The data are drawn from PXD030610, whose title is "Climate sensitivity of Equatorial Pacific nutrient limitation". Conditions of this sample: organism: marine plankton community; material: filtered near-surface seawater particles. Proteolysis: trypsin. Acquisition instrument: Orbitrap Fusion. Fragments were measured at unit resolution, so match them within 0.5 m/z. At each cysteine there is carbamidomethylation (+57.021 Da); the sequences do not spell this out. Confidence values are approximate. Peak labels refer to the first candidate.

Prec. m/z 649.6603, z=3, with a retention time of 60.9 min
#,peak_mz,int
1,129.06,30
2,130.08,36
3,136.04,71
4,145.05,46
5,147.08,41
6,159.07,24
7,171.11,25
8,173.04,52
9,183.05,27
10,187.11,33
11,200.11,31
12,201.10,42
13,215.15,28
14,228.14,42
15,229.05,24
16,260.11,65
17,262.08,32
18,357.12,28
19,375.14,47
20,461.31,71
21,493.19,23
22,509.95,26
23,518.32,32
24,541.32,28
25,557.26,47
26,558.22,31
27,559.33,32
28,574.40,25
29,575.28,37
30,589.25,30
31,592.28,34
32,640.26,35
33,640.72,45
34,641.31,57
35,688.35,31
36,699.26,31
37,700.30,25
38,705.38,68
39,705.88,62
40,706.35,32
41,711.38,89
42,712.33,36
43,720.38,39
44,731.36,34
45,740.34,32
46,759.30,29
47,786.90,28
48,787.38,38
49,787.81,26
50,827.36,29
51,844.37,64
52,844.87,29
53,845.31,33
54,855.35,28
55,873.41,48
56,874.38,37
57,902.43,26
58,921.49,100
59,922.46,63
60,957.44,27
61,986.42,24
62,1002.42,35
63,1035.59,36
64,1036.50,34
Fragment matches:
| m/z | ion |
|---|---|
| 147.08 | y1+ +K |
| 574.40 | y5+ |
| 711.38 | y6+ +H |
| 921.49 | y8+ +PL |
| 1035.59 | y9+ +N |
| 518.32 | y9++ |
| 592.28 | y10++ +F |
| 705.38 | y12++ +LN |
| 787.38 | y13++ +Y |
| 902.43 | y15++ +DD |
| 145.05 | b2+ +SG |
| 375.14 | b4+ +DD |
| 129.06 | y1-H2O+ |
| 357.12 | b4-H2O+ |
| 260.11 | b3+ or y2+ |
| 461.31 | y4+ or y8++ |
| 844.37 | b15++ or y14++ |
| 136.04 | immonium Y |
| 712.33 | y6+ iso1 |
| 922.46 | y8+ iso1 |
Putative IDs:
- SGDDYLNFNPLHLNSIK (almost certain)
Modified residues: none; Molecular formula: C87H131N23O28; Matched intensity: 41%; Backbone bonds with an ion: 9 of 16; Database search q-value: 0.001; Precursor neutral mass: 1945.959 Da; Order taken from the database: S1-G2, L6-N7, P10-L11, L13-I16